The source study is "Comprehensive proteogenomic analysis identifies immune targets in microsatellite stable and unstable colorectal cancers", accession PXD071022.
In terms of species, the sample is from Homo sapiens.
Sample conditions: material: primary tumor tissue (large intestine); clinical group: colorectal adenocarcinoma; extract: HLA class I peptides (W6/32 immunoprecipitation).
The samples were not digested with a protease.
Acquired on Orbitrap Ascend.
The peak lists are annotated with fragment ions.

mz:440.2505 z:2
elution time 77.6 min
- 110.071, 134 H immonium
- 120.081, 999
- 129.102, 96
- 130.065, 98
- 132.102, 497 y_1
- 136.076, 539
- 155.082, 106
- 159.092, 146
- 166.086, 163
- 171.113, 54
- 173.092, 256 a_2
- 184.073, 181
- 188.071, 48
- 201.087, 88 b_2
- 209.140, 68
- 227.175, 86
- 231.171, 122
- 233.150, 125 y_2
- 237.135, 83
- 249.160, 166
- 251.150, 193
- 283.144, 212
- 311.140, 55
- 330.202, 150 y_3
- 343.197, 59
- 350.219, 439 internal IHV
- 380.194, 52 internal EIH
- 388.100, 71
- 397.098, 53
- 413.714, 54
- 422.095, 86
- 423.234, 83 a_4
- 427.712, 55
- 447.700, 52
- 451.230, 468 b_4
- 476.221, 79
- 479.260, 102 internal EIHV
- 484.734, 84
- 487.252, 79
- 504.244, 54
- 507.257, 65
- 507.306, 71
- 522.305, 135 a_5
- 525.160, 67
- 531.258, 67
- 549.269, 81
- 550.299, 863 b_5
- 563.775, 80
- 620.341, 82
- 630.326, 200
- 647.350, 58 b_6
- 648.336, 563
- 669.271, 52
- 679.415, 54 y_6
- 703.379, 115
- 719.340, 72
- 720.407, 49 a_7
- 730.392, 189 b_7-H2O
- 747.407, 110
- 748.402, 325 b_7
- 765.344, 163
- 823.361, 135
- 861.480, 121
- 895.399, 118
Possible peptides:
- AEIHVPTL, probability 0.99
Formula: C40H66N10O12
Calculated monoisotopic mass: 878.4862 Da
Precursor error: +0.3 ppm
From protein: StAR-related lipid transfer protein 13 (STARD13, Q9Y3M8)
Neutral mass: 878.486 Da
Order not fixed by the main ion series: A1-E2, I3-H4